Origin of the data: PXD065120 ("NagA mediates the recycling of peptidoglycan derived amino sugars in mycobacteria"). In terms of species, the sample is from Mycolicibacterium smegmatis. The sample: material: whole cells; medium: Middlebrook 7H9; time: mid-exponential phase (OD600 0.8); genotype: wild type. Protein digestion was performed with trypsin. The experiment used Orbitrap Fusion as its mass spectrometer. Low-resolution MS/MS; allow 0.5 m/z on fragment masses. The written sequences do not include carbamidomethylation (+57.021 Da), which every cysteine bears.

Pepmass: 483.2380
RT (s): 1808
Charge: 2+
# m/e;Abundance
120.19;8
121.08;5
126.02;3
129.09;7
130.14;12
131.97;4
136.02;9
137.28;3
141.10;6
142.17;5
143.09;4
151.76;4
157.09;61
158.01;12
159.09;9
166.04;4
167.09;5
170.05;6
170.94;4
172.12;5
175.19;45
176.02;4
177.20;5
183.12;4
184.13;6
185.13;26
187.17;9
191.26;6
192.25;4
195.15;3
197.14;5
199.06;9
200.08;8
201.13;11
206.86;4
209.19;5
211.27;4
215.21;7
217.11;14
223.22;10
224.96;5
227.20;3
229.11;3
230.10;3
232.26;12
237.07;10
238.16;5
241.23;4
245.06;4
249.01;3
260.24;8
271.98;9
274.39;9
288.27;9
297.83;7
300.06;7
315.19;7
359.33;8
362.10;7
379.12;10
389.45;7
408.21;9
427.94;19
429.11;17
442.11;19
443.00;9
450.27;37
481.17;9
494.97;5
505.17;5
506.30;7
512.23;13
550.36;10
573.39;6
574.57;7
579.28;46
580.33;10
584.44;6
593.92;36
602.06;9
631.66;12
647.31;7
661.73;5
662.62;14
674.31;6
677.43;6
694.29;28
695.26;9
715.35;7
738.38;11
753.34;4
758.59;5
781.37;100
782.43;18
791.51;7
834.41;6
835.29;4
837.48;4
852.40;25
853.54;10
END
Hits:
  LASDEAFGR (0.99)
Modifications: none
Elemental formula: C41H64N12O15
Error: +0.0 ppm
Bonds covered: 8 of 8
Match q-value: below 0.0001
Protein's organism: Mycolicibacterium smegmatis
Observed mass: 964.461 Da
Residues whose order the peaks leave open: none
Annotated peaks: y1 = 175.19, y2 = 232.26, y3 = 379.12, y4 = 450.27, y5 = 579.28, y6 = 694.29, y7 = 781.37, y8 = 852.40, b2 = 185.13, b8 = 791.51, y8-H2O = 834.41, b2-H2O = 167.09, a2 or y1-H2O = 157.09, F immonium = 120.19, y5 13C = 580.33, y6 13C = 695.26, y7 13C = 782.43, y8 13C = 853.54